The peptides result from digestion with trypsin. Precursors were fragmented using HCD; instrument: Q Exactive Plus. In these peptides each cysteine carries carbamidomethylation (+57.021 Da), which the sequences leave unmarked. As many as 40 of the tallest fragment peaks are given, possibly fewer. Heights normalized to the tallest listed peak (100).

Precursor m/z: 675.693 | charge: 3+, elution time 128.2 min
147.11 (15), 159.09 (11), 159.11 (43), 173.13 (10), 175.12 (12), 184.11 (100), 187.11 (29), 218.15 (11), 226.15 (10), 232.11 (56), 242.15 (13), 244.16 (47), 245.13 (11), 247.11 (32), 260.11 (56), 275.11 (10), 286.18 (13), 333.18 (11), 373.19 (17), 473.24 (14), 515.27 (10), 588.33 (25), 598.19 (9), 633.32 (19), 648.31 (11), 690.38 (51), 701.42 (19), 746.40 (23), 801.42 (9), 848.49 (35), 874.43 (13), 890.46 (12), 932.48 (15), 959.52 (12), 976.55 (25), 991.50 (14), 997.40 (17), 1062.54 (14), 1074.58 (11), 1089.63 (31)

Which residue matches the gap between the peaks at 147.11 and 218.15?
Measured gap 71.04 versus residue mass 71.04: a match to alanine (A).

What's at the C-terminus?
Lysine, written K.

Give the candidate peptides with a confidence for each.
- SVVALTQTYATAEPFIDAK (99%)

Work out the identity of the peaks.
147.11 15 y1
159.09 11 ?
159.11 43 a2
173.13 10 ?
175.12 12 ?
184.11 100 ?
187.11 29 b2
218.15 11 y2
226.15 10 ?
232.11 56 ?
242.15 13 ?
244.16 47 ?
245.13 11 ?
247.11 32 ?
260.11 56 ?
275.11 10 ?
286.18 13 b3
333.18 11 y3
373.19 17 ?
473.24 14 internal-PFID
515.27 10 ?
588.33 25 ?
598.19 9 ?
633.32 19 ?
648.31 11 ?
690.38 51 y6
701.42 19 ?
746.40 23 ?
801.42 9 y7-H2O
848.49 35 ?
874.43 13 ?
890.46 12 y8
932.48 15 ?
959.52 12 ?
976.55 25 ?
991.50 14 y9
997.40 17 ?
1062.54 14 y10
1074.58 11 ?
1089.63 31 ?

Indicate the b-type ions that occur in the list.
b2 and b3.

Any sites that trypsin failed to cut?
Missed cleavages: none.

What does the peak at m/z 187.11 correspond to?
Ion b2 is the peak at m/z 187.11: the first 2 residues (SV), charge 1+.

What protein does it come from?
Synapsin-2 (Syn2, Q64332), residues 294 to 312.